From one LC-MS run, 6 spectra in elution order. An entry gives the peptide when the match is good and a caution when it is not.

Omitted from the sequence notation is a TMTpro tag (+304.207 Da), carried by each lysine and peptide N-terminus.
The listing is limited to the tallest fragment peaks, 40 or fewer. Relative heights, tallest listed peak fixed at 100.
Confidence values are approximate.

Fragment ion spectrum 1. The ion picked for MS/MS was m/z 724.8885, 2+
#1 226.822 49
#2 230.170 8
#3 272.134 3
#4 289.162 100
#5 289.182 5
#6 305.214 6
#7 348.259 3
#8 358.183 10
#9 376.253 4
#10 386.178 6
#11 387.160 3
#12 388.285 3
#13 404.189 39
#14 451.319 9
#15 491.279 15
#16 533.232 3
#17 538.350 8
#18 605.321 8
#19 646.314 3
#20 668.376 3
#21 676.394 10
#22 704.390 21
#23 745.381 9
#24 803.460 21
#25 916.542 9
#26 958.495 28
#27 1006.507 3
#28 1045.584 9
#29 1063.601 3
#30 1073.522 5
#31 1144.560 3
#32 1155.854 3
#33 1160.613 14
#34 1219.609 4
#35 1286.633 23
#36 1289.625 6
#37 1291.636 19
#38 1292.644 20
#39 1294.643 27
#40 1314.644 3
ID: ADNVVLEN(deam)GGR, probability 99%
Theoretical neutral mass: 1447.7592 Da
Error: +2.3 ppm
Peak assignments:
#1 226.822 49 = none
#2 230.170 8 = none
#3 272.134 3 = y3-NH3
#4 289.162 100 = y3
#5 289.182 5 = none
#6 305.214 6 = cleaved tag
#7 348.259 3 = a1
#8 358.183 10 = none
#9 376.253 4 = b1
#10 386.178 6 = y4-H2O
#11 387.160 3 = y4-NH3
#12 388.285 3 = none
#13 404.189 39 = y4
#14 451.319 9 = none
#15 491.279 15 = b2
#16 533.232 3 = y5
#17 538.350 8 = none
#18 605.321 8 = b3
#19 646.314 3 = y6
#20 668.376 3 = none
#21 676.394 10 = a4
#22 704.390 21 = b4
#23 745.381 9 = y7
#24 803.460 21 = b5
#25 916.542 9 = b6
#26 958.495 28 = y9
#27 1006.507 3 = none
#28 1045.584 9 = b7
#29 1063.601 3 = none
#30 1073.522 5 = y10
#31 1144.560 3 = none
#32 1155.854 3 = none
#33 1160.613 14 = b8
#34 1219.609 4 = none
#35 1286.633 23 = none
#36 1289.625 6 = none
#37 1291.636 19 = none
#38 1292.644 20 = none
#39 1294.643 27 = none
#40 1314.644 3 = none

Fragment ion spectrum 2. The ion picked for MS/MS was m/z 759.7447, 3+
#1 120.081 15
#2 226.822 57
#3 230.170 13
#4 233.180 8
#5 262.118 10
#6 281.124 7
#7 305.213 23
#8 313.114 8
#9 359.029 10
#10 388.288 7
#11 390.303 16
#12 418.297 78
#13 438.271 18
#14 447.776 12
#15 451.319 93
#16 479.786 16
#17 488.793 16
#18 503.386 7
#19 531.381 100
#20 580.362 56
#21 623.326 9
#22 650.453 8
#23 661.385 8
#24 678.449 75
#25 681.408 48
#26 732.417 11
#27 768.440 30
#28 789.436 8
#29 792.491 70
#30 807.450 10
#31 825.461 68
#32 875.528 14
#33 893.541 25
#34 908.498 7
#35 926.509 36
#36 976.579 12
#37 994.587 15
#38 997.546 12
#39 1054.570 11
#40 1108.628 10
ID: IIFNTTNN(deam)GATGSTEK, probability 85%; alternatively something else, probability 15%
Theoretical neutral mass: 2276.2145 Da
Error: -1.0 ppm
Source protein: Cell wall surface anchor family protein (Bd1334, Q6MNC5)
Residues: 968-983
Taxon: Bdellovibrio bacteriovorus
Peak assignments:
#1 120.081 15 = imm. F
#2 226.822 57 = none
#3 230.170 13 = none
#4 233.180 8 = none
#5 262.118 10 = int. FN
#6 281.124 7 = none
#7 305.213 23 = cleaved tag
#8 313.114 8 = none
#9 359.029 10 = none
#10 388.288 7 = none
#11 390.303 16 = a1
#12 418.297 78 = b1
#13 438.271 18 = none
#14 447.776 12 = none
#15 451.319 93 = y1
#16 479.786 16 = none
#17 488.793 16 = none
#18 503.386 7 = a2
#19 531.381 100 = b2
#20 580.362 56 = y2
#21 623.326 9 = none
#22 650.453 8 = a3
#23 661.385 8 = none
#24 678.449 75 = b3
#25 681.408 48 = y3
#26 732.417 11 = none
#27 768.440 30 = y4
#28 789.436 8 = none
#29 792.491 70 = b4
#30 807.450 10 = y5-H2O
#31 825.461 68 = y5
#32 875.528 14 = b5-H2O
#33 893.541 25 = b5
#34 908.498 7 = y6-H2O
#35 926.509 36 = y6
#36 976.579 12 = b6-H2O
#37 994.587 15 = b6
#38 997.546 12 = y7
#39 1054.570 11 = y8
#40 1108.628 10 = b7

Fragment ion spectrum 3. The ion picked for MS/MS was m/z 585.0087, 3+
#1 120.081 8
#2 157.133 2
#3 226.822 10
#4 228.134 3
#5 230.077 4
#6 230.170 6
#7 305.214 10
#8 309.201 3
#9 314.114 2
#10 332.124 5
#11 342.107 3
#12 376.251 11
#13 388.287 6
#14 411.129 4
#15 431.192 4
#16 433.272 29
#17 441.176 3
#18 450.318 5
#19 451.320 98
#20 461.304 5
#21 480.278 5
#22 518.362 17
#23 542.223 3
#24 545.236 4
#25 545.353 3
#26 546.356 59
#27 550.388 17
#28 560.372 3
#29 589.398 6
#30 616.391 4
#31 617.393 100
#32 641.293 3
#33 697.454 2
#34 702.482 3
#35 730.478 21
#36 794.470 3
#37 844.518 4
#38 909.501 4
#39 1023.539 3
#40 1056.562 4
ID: AGIALNDN(-nh3)FVK, probability 75%; alternatively something else, probability 25%
Peak assignments:
#1 120.081 8 = imm. F
#2 157.133 2 = none
#3 226.822 10 = none
#4 228.134 3 = int. LN
#5 230.077 4 = int. ND
#6 230.170 6 = none
#7 305.214 10 = cleaved tag
#8 309.201 3 = none
#9 314.114 2 = none
#10 332.124 5 = none
#11 342.107 3 = none
#12 376.251 11 = b1
#13 388.287 6 = none
#14 411.129 4 = none
#15 431.192 4 = none
#16 433.272 29 = b2
#17 441.176 3 = none
#18 450.318 5 = none
#19 451.320 98 = y1
#20 461.304 5 = none
#21 480.278 5 = none
#22 518.362 17 = a3
#23 542.223 3 = none
#24 545.236 4 = none
#25 545.353 3 = none
#26 546.356 59 = b3
#27 550.388 17 = y2
#28 560.372 3 = none
#29 589.398 6 = a4
#30 616.391 4 = none
#31 617.393 100 = b4
#32 641.293 3 = none
#33 697.454 2 = y3
#34 702.482 3 = a5
#35 730.478 21 = b5
#36 794.470 3 = y4
#37 844.518 4 = b6
#38 909.501 4 = y5
#39 1023.539 3 = y6
#40 1056.562 4 = b8

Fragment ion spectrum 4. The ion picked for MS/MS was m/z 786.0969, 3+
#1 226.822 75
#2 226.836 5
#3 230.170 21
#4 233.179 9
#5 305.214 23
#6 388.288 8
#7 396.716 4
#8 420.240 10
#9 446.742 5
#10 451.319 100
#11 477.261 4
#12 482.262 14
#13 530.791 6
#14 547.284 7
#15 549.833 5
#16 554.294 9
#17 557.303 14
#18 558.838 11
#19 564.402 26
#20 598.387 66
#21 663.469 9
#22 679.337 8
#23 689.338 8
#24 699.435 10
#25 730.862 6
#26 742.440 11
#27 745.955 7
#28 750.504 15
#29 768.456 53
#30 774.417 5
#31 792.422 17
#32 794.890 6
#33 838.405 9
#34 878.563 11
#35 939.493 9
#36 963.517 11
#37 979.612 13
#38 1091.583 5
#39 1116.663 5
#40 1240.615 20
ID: DGW(ox)LFTAEHTQSVLK, probability 90%
Theoretical neutral mass: 2355.2720 Da
Error: -1.3 ppm
Peak assignments:
#1 226.822 75 = none
#2 226.836 5 = none
#3 230.170 21 = none
#4 233.179 9 = none
#5 305.214 23 = cleaved tag
#6 388.288 8 = none
#7 396.716 4 = none
#8 420.240 10 = b1
#9 446.742 5 = none
#10 451.319 100 = y1
#11 477.261 4 = b2
#12 482.262 14 = none
#13 530.791 6 = none
#14 547.284 7 = none
#15 549.833 5 = y7-H2O++
#16 554.294 9 = none
#17 557.303 14 = none
#18 558.838 11 = y7++
#19 564.402 26 = y2
#20 598.387 66 = none
#21 663.469 9 = y3
#22 679.337 8 = b3
#23 689.338 8 = b9++
#24 699.435 10 = none
#25 730.862 6 = b10-H2O++
#26 742.440 11 = none
#27 745.955 7 = none
#28 750.504 15 = y4
#29 768.456 53 = none
#30 774.417 5 = none
#31 792.422 17 = b4
#32 794.890 6 = b11-H2O++
#33 838.405 9 = b12-H2O++
#34 878.563 11 = y5
#35 939.493 9 = b5
#36 963.517 11 = none
#37 979.612 13 = y6
#38 1091.583 5 = none
#39 1116.663 5 = y7
#40 1240.615 20 = b8

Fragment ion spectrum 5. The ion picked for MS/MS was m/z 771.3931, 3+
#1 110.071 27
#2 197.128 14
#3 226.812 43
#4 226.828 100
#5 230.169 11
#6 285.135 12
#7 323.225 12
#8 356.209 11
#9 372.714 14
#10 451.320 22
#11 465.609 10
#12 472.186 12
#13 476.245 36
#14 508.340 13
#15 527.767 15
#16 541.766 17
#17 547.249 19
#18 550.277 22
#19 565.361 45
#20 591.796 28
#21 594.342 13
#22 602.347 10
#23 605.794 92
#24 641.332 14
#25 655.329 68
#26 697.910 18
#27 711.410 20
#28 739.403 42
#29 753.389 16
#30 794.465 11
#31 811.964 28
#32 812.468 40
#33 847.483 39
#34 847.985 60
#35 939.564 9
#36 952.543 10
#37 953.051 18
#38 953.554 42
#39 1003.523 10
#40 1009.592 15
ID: Q(-nh3)SVHPDMQVPVLFHYDI, probability 70%; alternatively something else, probability 30%
Peak assignments:
#1 110.071 27 = imm. H
#2 197.128 14 = none
#3 226.812 43 = none
#4 226.828 100 = none
#5 230.169 11 = none
#6 285.135 12 = none
#7 323.225 12 = none
#8 356.209 11 = none
#9 372.714 14 = none
#10 451.320 22 = none
#11 465.609 10 = none
#12 472.186 12 = int. PDMQ
#13 476.245 36 = b6++
#14 508.340 13 = none
#15 527.767 15 = none
#16 541.766 17 = b7++
#17 547.249 19 = y4
#18 550.277 22 = none
#19 565.361 45 = none
#20 591.796 28 = none
#21 594.342 13 = int. PVLFH
#22 602.347 10 = b3
#23 605.794 92 = b8++
#24 641.332 14 = none
#25 655.329 68 = b9++
#26 697.910 18 = none
#27 711.410 20 = a4
#28 739.403 42 = b4
#29 753.389 16 = b11++
#30 794.465 11 = none
#31 811.964 28 = none
#32 812.468 40 = none
#33 847.483 39 = none
#34 847.985 60 = none
#35 939.564 9 = none
#36 952.543 10 = none
#37 953.051 18 = none
#38 953.554 42 = none
#39 1003.523 10 = y8
#40 1009.592 15 = none

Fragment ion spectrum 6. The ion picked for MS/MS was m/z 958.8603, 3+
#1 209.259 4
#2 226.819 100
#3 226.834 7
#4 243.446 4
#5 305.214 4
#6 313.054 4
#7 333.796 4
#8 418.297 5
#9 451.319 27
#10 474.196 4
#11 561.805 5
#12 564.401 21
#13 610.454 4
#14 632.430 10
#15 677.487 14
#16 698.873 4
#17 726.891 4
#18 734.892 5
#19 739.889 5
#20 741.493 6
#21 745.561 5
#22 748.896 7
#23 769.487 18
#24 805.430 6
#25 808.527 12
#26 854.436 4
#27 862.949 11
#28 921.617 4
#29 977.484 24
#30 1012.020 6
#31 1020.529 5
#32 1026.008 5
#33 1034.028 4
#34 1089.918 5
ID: IITHPN(-nh3)FNGNTLDNDIMLIK, probability 25%; alternatively IITHPNFNGN(-nh3)TLDNDIMLIK, probability 25%; alternatively IITHPNFN(-nh3)GNTLDNDIMLIK, probability 25%; alternatively something else, probability 25%
Peak assignments (top candidate):
#1 209.259 4 = none
#2 226.819 100 = none
#3 226.834 7 = none
#4 243.446 4 = none
#5 305.214 4 = cleaved tag
#6 313.054 4 = none
#7 333.796 4 = none
#8 418.297 5 = b1
#9 451.319 27 = y1
#10 474.196 4 = none
#11 561.805 5 = none
#12 564.401 21 = y2
#13 610.454 4 = none
#14 632.430 10 = b3
#15 677.487 14 = y3
#16 698.873 4 = none
#17 726.891 4 = none
#18 734.892 5 = none
#19 739.889 5 = b11-H2O++
#20 741.493 6 = a4
#21 745.561 5 = none
#22 748.896 7 = b11++
#23 769.487 18 = b4
#24 805.430 6 = b12++
#25 808.527 12 = y4
#26 854.436 4 = b13-NH3++
#27 862.949 11 = b13++
#28 921.617 4 = y5
#29 977.484 24 = b15++
#30 1012.020 6 = none
#31 1020.529 5 = none
#32 1026.008 5 = none
#33 1034.028 4 = b16++
#34 1089.918 5 = none

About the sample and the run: Enzyme used for proteolysis: trypsin. Measured on Orbitrap Fusion Lumos.